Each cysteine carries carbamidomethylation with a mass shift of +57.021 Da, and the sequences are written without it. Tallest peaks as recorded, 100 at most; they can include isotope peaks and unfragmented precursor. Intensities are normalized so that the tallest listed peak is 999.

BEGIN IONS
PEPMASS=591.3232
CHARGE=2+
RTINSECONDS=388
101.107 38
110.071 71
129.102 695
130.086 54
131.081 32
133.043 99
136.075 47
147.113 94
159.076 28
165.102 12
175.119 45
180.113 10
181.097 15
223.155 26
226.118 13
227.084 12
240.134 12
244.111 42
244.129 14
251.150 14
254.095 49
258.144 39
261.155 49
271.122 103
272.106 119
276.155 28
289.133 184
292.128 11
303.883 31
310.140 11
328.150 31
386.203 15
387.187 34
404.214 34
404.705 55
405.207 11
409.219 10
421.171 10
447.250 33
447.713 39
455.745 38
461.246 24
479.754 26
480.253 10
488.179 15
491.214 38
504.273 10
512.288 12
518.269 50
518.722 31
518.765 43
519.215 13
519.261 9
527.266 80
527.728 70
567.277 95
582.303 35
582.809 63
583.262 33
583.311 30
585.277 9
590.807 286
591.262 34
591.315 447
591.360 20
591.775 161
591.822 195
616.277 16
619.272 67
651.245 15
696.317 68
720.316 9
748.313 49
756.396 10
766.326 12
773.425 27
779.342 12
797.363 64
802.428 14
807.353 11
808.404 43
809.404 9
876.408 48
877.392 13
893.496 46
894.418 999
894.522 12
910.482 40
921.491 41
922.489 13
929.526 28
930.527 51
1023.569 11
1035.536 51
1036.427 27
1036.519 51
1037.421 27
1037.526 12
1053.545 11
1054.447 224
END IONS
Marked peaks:
mz,ion
129.102,y1-H2O
147.113,y1
110.071,immonium H
582.809,p-NH3²⁺
404.705,b7²⁺
130.086,y1-NH3
1035.536,b9
518.269,b9²⁺
261.155,y2
893.496,a8
808.404,b7
921.491,b8
910.482,y7
101.107,immonium K
455.745,y7²⁺
131.081,a2
583.311,p-NH3²⁺ 13C
159.076,b2
773.425,y6
461.246,b8²⁺
244.129,y2-NH3
922.489,b8 13C
512.288,y8²⁺
405.207,b7²⁺ 13C
1023.569,y8
756.396,y6-NH3
409.219,b4
809.404,b7 13C
Ranking:
- SALHRENLNK, 99%
Elemental formula: C49H84N18O16
Calculated monoisotopic mass: 1180.6313 Da
Precursor error: +0.5 ppm
Explained intensity: 26%
Cleavages seen: 6 of 9
Measured neutral mass: 1180.632 Da
Specificity: one end was not made by the enzyme
Residues whose order the peaks leave open: S1-A2, R5-N7

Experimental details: The sample was prepared from Homo sapiens. The sample: material: right atrium biopsy; clinical group: mitral valve regurgitation; fraction: 6. The proteins had been digested by trypsin. MS2 spectra: HCD, acquired on Q Exactive.